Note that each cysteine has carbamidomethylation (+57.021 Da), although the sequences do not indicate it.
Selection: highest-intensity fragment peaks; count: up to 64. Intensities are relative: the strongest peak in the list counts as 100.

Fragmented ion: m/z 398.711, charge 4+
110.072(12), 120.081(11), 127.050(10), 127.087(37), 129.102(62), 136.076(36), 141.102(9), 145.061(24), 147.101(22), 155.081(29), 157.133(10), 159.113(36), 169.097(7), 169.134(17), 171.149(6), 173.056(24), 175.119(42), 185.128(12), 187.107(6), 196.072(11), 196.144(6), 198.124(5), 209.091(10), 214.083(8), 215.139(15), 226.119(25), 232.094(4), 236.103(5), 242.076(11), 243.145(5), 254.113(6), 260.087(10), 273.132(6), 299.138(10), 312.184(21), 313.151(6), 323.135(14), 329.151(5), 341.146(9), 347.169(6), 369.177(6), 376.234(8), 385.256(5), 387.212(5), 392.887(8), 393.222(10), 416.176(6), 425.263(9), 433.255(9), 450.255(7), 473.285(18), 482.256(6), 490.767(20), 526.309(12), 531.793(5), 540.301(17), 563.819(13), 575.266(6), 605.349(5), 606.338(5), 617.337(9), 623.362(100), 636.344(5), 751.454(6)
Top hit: DGSVGPVDNKPTLHR
Chance of being right: 99%
Mods: none | Elemental formula: C67H110N22O23 | Share of listed intensity explained: 56% | Order not fixed by the main ion series: D1-G2, L13-H14
Ion assignments: y(1) 175.119; y(3) 425.263; y(4) 526.309; y(5) 623.362; y(6) 751.454; y(6)²⁺ 376.234; y(7)²⁺ 433.255; y(8)²⁺ 490.767; y(9)²⁺ 540.301; y(10)³⁺ 392.887; y(11)²⁺ 617.337; b(2) 173.056; b(3) 260.087; b(5) 416.176; y(5)-H2O 605.349; y(5)-NH3 606.338; y(8)-NH3²⁺ 482.256; y(9)-NH3²⁺ 531.793; b(3)-H2O 242.076; b(4)-H2O 341.146; a(2) 145.061; a(3) 232.094; internal GP-CO 127.087; internal GP 155.081; internal SV-CO 159.113; internal SV-H2O 169.097; internal SV 187.107; internal TL 215.139; internal NK 243.145; internal GPVD 369.177; imm(H) 110.072; y(10)³⁺ isotope 393.222

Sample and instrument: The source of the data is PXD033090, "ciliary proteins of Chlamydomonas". The biological material was derived from Chlamydomonas reinhardtii. Cilia isolated by pH shock deciliation and sucrose gradient; RIPA lysis, acetone precipitation, reduction/alkylation, trypsin digestion in SDC; nano-LC C18 (EASY-nLC1200) on Q Exactive HF-X, DDA top 20 HCD; label-free quantification. Sample conditions: strain: 21gr (CC-1690, mt+); genotype: wild type; material: cilia. Digestion of the proteins employed trypsin. Peptide fragmentation: HCD.